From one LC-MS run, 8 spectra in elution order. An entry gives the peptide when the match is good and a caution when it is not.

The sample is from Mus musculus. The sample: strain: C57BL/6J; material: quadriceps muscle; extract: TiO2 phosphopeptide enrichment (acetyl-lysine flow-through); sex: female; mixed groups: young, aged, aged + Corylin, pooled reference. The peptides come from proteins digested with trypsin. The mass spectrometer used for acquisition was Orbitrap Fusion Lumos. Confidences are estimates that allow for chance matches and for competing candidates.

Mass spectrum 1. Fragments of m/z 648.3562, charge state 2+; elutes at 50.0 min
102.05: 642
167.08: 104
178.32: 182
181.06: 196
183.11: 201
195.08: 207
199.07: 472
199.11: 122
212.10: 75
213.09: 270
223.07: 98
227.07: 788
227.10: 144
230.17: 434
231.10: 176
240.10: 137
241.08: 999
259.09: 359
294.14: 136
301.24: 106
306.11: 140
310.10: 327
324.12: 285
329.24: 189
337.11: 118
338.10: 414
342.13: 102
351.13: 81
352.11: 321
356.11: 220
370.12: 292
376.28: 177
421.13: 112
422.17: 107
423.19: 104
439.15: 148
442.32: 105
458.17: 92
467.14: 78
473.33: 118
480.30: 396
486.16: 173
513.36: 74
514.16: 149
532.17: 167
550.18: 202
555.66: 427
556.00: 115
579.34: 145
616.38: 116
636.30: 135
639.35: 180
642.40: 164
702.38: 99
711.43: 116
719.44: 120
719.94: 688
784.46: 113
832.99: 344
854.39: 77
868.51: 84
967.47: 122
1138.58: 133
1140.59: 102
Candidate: (+229.16)-VLAEC(+45.99)EK(+229.16)
Probability correct: 0.90
Could also be: none
Explained intensity: 17%
Cleavages seen: 5 of 6
Organism: Mus musculus
Residues whose order the peaks leave open: C5-E6
What each peak is: 102.05 imm(E), 230.17 tag ion, 329.24 b1+, 639.35 prec-H2O++, 376.28 y1+, 642.40 b4+, 636.30 y3-H2O+, 967.47 y6+, 301.24 a1+, 442.32 b2+, 854.39 y5+, 513.36 b3+

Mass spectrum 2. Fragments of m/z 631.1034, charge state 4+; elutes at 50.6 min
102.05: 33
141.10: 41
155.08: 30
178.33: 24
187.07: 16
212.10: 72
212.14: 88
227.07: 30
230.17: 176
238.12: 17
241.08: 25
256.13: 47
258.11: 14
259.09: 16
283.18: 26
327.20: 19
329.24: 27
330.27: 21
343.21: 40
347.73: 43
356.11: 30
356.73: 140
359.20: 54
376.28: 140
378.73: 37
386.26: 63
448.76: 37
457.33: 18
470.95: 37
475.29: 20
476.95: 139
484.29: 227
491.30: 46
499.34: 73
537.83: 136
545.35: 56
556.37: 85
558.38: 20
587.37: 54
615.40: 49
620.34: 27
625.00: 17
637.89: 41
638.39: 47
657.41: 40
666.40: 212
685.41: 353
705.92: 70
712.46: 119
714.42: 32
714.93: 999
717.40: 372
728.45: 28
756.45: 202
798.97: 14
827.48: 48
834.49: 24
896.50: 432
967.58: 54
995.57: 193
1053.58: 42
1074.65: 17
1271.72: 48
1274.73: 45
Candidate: (+229.16)-VGLGEAAS(+79.97)VPGTVK(+229.16)PEDK(+229.16)
Probability correct: 0.99
Could also be: none
Explained intensity: 78%
Cleavages seen: 16 of 17
Organism: Mus musculus
Residues whose order the peaks leave open: S8-V9
What each peak is: 714.93 y9++, 896.50 b8-H3PO4+, 717.40 y4+, 685.41 b5+, 666.40 y8++, 756.45 b6+, 995.57 b9-H3PO4+, 230.17 tag ion, 376.28 y1+, 476.95 y9+++, 537.83 y5++, 712.46 internal-PGTVK(+229.16), 556.37 b4+, 499.34 b3+, 705.92 y9-H2O++, 386.26 b2+, 359.20 y4++, 587.37 y6++, 615.40 internal-GTVK(+229.16), 827.48 b7+, 638.39 y7++ isotope, 256.13 internal-PGT, 491.30 y2+, 637.89 y7++, 657.41 a5+, 102.05 imm(E), 155.08 internal-PG, 728.45 a6+, 329.24 b1+, 620.34 y3+, 834.49 y12-H3PO4++, 558.38 internal-TVK(+229.16), 457.33 internal-VK(+229.16), 238.12 internal-PGT-H2O, 1074.65 y5+, 187.07 internal-GE, 798.97 y11-H3PO4++, 258.11 internal-GEA

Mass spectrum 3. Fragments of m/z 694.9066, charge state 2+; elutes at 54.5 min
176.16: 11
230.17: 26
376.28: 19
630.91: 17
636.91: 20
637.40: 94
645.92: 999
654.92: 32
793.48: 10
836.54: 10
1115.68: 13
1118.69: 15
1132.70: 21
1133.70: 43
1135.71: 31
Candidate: (+229.16)-S(+79.97)RLSFLK(+229.16)
Probability correct: 0.85
Could also be: another sequence or form 0.15
Explained intensity: 77%
Cleavages seen: 2 of 6
Organism: Mus musculus
Residues whose order the peaks leave open: S1-R2, L3-L6
What each peak is: 645.92 prec-H3PO4++, 230.17 tag ion, 376.28 y1+, 836.54 y5+

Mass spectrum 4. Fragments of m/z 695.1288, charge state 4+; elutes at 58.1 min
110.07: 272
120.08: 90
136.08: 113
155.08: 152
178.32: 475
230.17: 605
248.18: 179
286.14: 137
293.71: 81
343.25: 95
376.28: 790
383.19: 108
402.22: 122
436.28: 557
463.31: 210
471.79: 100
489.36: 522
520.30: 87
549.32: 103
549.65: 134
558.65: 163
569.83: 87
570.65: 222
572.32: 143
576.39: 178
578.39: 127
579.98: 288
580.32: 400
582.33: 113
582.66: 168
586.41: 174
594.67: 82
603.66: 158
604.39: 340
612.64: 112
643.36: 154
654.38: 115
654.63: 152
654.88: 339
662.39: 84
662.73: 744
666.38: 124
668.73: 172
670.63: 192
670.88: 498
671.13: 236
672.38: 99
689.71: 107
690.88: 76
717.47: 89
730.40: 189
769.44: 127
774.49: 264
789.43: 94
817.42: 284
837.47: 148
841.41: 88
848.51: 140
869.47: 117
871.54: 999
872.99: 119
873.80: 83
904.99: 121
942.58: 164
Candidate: (+229.16)-GDLGASSPS(+79.97)M(+15.99)K(+229.16)LHAPGLDLK(+229.16)
Probability correct: 0.75
Could also be: (+229.16)-GDLGASS(+79.97)PSM(+15.99)K(+229.16)LHAPGLDLK(+229.16) 0.20
These differ only in where the modification sits.
Organism: Mus musculus
What each peak is (first sequence): 871.54 y6+, 376.28 y1+, 230.17 tag ion, 436.28 y6++, 489.36 y2+, 670.88 prec-H3PO4++++ isotope, 604.39 y3+, 817.42 b7+, 110.07 imm(H), 774.49 y5+, 671.13 prec-H3PO4++++ 2nd isotope, 670.63 prec-H3PO4++++, 730.40 b6+, 942.58 y7+, 643.36 b5+, 155.08 internal-PG, 572.32 b4+, 286.14 internal-DLG, 402.22 b2+, 904.99 b14-H3PO4++, 869.47 b13-H3PO4++, 612.64 b13+++, 383.19 internal-PGLD, 471.79 y7++, 789.43 a7+, 717.47 y4+

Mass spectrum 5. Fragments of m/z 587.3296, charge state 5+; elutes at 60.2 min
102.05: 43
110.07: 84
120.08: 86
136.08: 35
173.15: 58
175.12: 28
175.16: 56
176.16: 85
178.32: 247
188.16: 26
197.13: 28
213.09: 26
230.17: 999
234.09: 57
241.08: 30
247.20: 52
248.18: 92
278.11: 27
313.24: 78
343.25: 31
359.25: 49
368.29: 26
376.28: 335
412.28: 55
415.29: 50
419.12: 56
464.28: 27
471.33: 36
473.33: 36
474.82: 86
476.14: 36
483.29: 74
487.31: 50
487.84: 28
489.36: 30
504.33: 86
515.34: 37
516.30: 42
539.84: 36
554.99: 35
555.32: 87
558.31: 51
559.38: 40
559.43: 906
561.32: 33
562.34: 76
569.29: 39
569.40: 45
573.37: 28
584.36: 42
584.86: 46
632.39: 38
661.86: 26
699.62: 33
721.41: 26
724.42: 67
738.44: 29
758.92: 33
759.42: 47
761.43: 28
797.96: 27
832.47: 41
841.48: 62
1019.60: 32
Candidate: (+229.16)-AAHK(+229.16)QEPGLGFSFELTEQQK(+229.16)
Probability correct: 0.90
Could also be: none
Explained intensity: 42%
Cleavages seen: 9 of 19
Organism: Mus musculus
Residues whose order the peaks leave open: A1-E6, P7-L9, F13-T16
What each peak is: 230.17 tag ion, 376.28 y1+, 120.08 imm(F), 504.33 y2+, 110.07 imm(H), 562.34 b6++, 483.29 b10+++, 724.42 b10++, 841.48 b12++, 487.31 y2-NH3+, 359.25 y1-NH3+, 102.05 imm(E), 832.47 b12-H2O++, 632.39 y3+, 561.32 b12+++, 761.43 y4+, 797.96 b11++, 464.28 b9+++

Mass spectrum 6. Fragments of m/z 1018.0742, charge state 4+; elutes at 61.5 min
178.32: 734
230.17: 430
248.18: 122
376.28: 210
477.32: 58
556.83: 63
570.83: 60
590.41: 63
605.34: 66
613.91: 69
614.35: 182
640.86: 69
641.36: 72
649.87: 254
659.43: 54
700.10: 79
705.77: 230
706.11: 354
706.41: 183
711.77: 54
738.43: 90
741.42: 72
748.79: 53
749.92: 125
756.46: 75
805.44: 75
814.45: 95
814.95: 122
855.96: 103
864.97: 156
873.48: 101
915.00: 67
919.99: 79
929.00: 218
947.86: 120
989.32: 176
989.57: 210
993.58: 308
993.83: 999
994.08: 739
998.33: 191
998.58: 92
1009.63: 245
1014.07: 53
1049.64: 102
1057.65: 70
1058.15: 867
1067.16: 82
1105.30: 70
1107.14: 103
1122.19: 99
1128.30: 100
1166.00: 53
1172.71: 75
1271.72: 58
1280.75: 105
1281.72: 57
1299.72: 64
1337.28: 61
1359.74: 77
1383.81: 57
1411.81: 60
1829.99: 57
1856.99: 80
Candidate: (+229.16)-RLQESPSLSALSETQPPSPARPSVPK(+229.16)LS(+79.97)ITK(+229.16)
Probability correct: 0.95
Could also be: none
Explained intensity: 65%
Cleavages seen: 12 of 30
Organism: Mus musculus
Residues whose order the peaks leave open: R1-E4, S5-L8, P16-S28
What each peak is: 993.83 prec-H3PO4++++ isotope, 1058.15 y16-H3PO4++, 994.08 prec-H3PO4++++ 2nd isotope, 230.17 tag ion, 993.58 prec-H3PO4++++, 649.87 b10++, 1009.63 y15-H3PO4++, 929.00 b15++, 376.28 y1+, 706.41 b11++, 614.35 b9++, 864.97 b14++, 749.92 b12++, 814.95 b13++ isotope, 1280.75 y20-H3PO4++, 855.96 b14-H2O++, 1107.14 y16++, 1122.19 y17-H3PO4++, 814.45 b13++, 738.43 y16+++, 1856.99 b15+, 919.99 b15-H2O++, 756.46 b4+, 1172.71 y18-H3PO4++, 805.44 b13-H2O++, 641.36 b10-H2O++ isotope, 613.91 y7-H3PO4++, 640.86 b10-H2O++, 605.34 b9-H2O++, 590.41 y3+, 1337.28 y21-H3PO4++, 570.83 b8++, 1411.81 b11+, 477.32 y2+, 1383.81 a11+, 659.43 y4-H3PO4+

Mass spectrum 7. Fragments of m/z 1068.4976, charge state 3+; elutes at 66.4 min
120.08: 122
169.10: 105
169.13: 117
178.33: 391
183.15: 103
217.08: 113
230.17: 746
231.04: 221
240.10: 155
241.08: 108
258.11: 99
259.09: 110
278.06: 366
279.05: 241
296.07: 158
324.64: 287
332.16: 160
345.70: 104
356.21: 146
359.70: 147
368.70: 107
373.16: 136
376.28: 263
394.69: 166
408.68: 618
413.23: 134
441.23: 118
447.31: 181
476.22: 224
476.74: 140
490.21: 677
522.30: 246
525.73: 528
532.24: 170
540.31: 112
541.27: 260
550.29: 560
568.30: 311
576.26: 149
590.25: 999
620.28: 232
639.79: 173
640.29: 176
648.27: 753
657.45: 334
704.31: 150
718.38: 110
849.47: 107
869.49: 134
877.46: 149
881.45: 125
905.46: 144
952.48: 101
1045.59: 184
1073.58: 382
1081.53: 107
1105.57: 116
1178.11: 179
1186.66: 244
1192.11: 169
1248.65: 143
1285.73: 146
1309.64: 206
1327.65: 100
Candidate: (+229.16)-GS(+79.97)GHPAYAEVEPVGEK(+229.16)EGFIVSEQC(+45.99)
Probability correct: 0.90
Could also be: none
Explained intensity: 64%
Cleavages seen: 9 of 24
Organism: Mus musculus
Residues whose order the peaks leave open: G1-H4, P12-E23, Q24-C25
What each peak is: 590.25 b9++, 648.27 b4+, 230.17 tag ion, 490.21 b7++, 408.68 b6++, 550.29 b4-H3PO4+, 525.73 b8++, 278.06 y2-H2O+, 324.64 b4++, 541.27 b9-H3PO4++, 279.05 y2-NH3+, 620.28 a4+, 1309.64 b11-H3PO4+, 640.29 b10++ isotope, 639.79 b10++, 532.24 internal-PAYAE, 332.16 internal-PAY, 296.07 y2+, 240.10 internal-EQ-H2O, 704.31 b11++, 359.70 b6-H3PO4++, 356.21 b2-H3PO4+, 476.74 b8-H3PO4++, 373.16 b5++, 413.23 b3-H3PO4+, 869.49 internal-PVGEK(+229.16)E, 881.45 b7-H3PO4+, 120.08 imm(F), 441.23 b7-H3PO4++, 217.08 internal-SE, 718.38 b6-H3PO4+, 1081.53 b9-H3PO4+, 169.10 internal-PA, 952.48 b8-H3PO4+, 258.11 internal-EQ

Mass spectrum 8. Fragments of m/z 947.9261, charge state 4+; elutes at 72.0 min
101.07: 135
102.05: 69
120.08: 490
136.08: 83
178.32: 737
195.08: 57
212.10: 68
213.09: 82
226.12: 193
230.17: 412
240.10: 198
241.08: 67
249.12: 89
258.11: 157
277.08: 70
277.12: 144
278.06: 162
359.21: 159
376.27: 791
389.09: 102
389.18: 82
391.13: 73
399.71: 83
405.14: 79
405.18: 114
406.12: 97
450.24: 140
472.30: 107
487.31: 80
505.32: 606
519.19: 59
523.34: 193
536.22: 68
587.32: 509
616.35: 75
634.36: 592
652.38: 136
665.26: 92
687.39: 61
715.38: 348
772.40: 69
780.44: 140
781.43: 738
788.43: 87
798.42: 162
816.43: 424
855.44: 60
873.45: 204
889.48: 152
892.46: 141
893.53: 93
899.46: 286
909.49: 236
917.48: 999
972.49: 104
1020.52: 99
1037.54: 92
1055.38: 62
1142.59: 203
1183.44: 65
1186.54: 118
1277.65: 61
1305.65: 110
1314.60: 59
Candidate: (+229.16)-ELDQTTPQYM(+15.99)ENM(+15.99)EQVFEQC(+45.99)QQFEEK(+229.16)
Probability correct: 0.99
Could also be: none
Explained intensity: 81%
Cleavages seen: 16 of 25
Organism: Mus musculus
Residues whose order the peaks leave open: P7-Q8, M10-E18
What each peak is: 917.48 b6+, 376.27 y1+, 781.43 y4+, 505.32 y2+, 634.36 y3+, 587.32 b3+, 120.08 imm(F), 816.43 b5+, 230.17 tag ion, 715.38 b4+, 899.46 b6-H2O+, 909.49 y5+, 1142.59 b8+, 240.10 internal-EQ-H2O, 226.12 internal-PQ, 278.06 internal-QC(+45.99), 798.42 b5-H2O+, 359.21 b1+, 258.11 internal-EQ, 889.48 a6+, 277.12 internal-FE, 892.46 y5-NH3+, 101.07 imm(Q), 1186.54 y7+, 405.18 internal-FEQ, 1305.65 b9+, 472.30 b2+, 1020.52 y6-NH3+, 406.12 internal-QC(+45.99)Q, 1037.54 y6+, 665.26 internal-PQYM(+15.99)E, 249.12 internal-FE-CO, 788.43 a5+, 136.08 imm(Y), 389.18 internal-PQY, 487.31 y2-H2O+, 405.14 internal-M(+15.99)EQ, 616.35 y3-H2O+, 391.13 internal-M(+15.99)EN, 277.08 internal-M(+15.99)E, 102.05 imm(E), 536.22 internal-PQYM(+15.99), 687.39 a4+, 1277.65 a9+, 519.19 internal-NM(+15.99)EQ, 1314.60 y8+